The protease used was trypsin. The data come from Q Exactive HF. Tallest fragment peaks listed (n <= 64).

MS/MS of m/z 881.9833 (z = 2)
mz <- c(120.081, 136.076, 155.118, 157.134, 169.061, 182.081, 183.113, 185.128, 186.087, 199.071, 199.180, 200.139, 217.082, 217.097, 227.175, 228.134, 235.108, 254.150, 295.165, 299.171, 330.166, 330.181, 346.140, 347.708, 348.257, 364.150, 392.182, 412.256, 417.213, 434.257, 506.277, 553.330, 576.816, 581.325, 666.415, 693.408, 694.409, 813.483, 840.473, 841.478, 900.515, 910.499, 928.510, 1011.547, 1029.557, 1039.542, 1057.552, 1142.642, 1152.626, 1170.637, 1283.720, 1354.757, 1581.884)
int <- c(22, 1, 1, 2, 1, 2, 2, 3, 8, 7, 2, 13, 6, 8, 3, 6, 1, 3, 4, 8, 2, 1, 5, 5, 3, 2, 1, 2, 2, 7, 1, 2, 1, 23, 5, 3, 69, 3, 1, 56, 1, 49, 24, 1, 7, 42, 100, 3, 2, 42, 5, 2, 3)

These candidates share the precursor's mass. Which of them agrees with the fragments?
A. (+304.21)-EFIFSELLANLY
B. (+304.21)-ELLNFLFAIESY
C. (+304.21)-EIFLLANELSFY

Option A: (+304.21)-EFIFSELLANLY.

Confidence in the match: confident
Matched peaks: Imm-F 120.081; Imm-Y 136.076; int. LA-CO 157.134; y1 182.081; int. LA 185.128; int. AN 186.087; int. SE-H2O 199.071; int. LL-CO 199.180; int. NL-CO 200.139; int. SE 217.082; int. FS-H2O 217.097; int. LL 227.175; int. NL 228.134; int. FS 235.108; y2 295.165; int. LAN 299.171; int. SEL 330.166; int. FSE-H2O 346.140; int. FSE 364.150; y3-NH3 392.182; int. LLAN 412.256; b1 434.257; a2 553.330; b2 581.325; a3 666.415; b3 694.409; a4 813.483; b4 841.478; a5 900.515; b5-H2O 910.499; b5 928.510; a6 1029.557; b6-H2O 1039.542; b6 1057.552; a7 1142.642; b7-H2O 1152.626; b7 1170.637; b8 1283.720; b9 1354.757; b11 1581.884